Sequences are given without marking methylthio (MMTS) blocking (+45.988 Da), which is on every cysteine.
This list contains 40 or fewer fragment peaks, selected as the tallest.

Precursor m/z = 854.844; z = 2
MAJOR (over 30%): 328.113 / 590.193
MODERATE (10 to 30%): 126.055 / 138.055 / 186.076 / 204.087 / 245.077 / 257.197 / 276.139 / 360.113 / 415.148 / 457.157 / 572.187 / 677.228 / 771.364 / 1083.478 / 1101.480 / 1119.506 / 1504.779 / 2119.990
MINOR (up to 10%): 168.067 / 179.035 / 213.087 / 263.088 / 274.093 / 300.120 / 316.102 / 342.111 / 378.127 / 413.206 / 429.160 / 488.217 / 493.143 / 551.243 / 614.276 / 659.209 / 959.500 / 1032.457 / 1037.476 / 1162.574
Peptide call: ETM[Oxidation]KPSVENSPDDED, probability 90%
Elemental formula: C67H105N17O33S; Monoisotopic mass: 1707.6781 Da; Bonds covered: 5 of 14; Neutral mass: 1707.673 Da; Specificity: one end was not made by the enzyme; Residues whose order the peaks leave open: E1-M3, K4-N9, E14-D15
Peak annotations:
213.087 b(2)-H2O
245.077 y(2)-H2O
263.088 y(2)
276.139 int(M[Oxidation]K)
300.120 int(SPD)
328.113 int(PDD)
378.127 b(3)
413.206 int(PSVE)
415.148 int(SPDD)
457.157 int(PDDE)
488.217 b(4)-H2O
493.143 y(4)
551.243 b(10)-H2O²⁺
572.187 y(5)-H2O
590.193 y(5)
614.276 int(PSVENS)
659.209 y(6)-H2O
677.228 y(6)
771.364 b(7)-H2O
1032.457 b(9)
1101.480 b(10)-H2O
1119.506 b(10)

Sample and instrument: Species: Acipenser baerii. Conditions of this sample: material: seminal plasma; treatment: LH-RH injection. enzyme=trypsin. Run on Orbitrap Exploris 480.